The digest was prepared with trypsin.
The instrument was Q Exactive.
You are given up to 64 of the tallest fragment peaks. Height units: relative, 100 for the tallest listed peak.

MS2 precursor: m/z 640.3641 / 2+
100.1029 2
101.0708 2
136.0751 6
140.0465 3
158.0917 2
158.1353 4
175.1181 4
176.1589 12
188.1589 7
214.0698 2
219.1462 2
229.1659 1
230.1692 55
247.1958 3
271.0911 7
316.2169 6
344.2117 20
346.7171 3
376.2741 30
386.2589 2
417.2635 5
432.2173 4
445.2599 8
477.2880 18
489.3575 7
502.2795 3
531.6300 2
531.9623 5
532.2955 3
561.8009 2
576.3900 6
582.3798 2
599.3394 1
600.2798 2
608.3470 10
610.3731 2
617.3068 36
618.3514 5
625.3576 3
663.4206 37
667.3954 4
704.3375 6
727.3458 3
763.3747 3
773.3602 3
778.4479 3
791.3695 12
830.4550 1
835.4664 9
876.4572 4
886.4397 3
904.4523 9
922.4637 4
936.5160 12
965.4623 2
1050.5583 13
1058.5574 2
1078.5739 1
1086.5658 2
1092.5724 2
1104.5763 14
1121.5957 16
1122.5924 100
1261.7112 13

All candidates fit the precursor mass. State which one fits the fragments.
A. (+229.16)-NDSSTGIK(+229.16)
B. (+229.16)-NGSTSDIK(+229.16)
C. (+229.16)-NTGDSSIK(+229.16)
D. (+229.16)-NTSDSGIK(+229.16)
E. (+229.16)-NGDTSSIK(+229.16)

Candidate C: (+229.16)-NTGDSSIK(+229.16).

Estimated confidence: 0.99
Ions assigned: y1 376.2741 | y2 489.3575 | y3 576.3900 | y4 663.4206 | y5 778.4479 | y6 835.4664 | y7 936.5160 | b1 344.2117 | b2 445.2599 | b3 502.2795 | b4 617.3068 | b5 704.3375 | b6 791.3695 | b7 904.4523 | b4-NH3 600.2798 | b6-H2O 773.3602 | b7-H2O 886.4397 | a1 316.2169 | a2 417.2635 | a6 763.3747 | a7 876.4572 | cleaved tag 230.1692